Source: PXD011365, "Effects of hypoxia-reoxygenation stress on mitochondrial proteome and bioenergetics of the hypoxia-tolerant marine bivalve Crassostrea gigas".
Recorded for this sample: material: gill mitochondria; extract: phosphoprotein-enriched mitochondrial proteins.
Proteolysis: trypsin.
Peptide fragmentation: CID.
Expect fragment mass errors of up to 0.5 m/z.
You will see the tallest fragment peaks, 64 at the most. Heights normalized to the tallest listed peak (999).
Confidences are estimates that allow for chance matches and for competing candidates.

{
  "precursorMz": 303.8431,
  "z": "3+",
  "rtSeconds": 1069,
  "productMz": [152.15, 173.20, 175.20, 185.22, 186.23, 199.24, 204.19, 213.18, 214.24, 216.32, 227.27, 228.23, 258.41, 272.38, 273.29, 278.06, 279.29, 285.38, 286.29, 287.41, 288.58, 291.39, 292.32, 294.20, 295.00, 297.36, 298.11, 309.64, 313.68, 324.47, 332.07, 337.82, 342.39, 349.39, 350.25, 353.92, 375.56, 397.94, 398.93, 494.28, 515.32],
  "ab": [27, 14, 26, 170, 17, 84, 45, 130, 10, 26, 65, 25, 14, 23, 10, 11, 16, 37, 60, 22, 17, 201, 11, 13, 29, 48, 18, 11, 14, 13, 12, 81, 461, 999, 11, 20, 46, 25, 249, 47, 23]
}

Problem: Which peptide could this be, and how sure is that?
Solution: {"LVAGHIDGK": 0.99}

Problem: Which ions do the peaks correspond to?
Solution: y2 = 204.19, y5^2 = 285.38, y7^2 = 349.39, y8^2 = 398.93, b2 = 213.18, a2 = 185.22

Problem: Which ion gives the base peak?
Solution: m/z 349.39 represents y7^2, namely the last 7 residues (AGHIDGK), charge 2+.

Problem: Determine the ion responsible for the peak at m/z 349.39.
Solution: Identity of m/z 349.39: y7^2 - the last 7 residues (AGHIDGK), charge 2+.